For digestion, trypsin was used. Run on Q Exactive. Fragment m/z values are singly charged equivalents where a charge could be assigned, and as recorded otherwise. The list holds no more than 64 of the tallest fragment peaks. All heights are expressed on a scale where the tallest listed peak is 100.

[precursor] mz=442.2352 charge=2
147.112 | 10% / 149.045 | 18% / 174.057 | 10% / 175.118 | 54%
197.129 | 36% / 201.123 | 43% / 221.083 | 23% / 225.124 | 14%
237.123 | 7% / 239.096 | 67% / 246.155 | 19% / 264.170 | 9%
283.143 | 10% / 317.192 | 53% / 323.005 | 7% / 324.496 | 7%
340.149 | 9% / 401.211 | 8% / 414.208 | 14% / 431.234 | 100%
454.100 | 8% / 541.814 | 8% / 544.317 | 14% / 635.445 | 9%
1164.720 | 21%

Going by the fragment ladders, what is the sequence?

For precursor m/z 442.2352 and charge 2+: neutral mass 882.456 Da.

Beginning at water plus a proton (19.018), read the y ions from the C-terminus:
y1 175.118: +156.100 = R
y2 246.155: +71.037 = A
y3 317.192: +71.037 = A
y4 431.234: +114.042 = N
y5 544.317: +113.083 = L/I
Between the last y ion and the whole peptide (MH+): 339.15 = a gap, not read here

Starting from a proton (1.007), the b series reads from the N-terminus:
b ion 225.124: +224.117 = a gap, not read here
b ion 340.149: +115.025 = D

Reading, N- to C-terminus: {224.117}DLNAAR (unresolved stretches are given as masses). Mass does not tell L from I, so L stands for either.

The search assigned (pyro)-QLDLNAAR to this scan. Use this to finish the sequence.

Gap 224.117 -> (pyro)-QL (224.116)
Calculated mass 882.456 Da; observed 882.456 Da.

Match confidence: near certain
Matched peaks: y1 (175.118) | y2 (246.155) | y3 (317.192) | y4 (431.234) | y5 (544.317) | b2 (225.124) | b3 (340.149) | y4-NH3 (414.208) | a2 (197.129)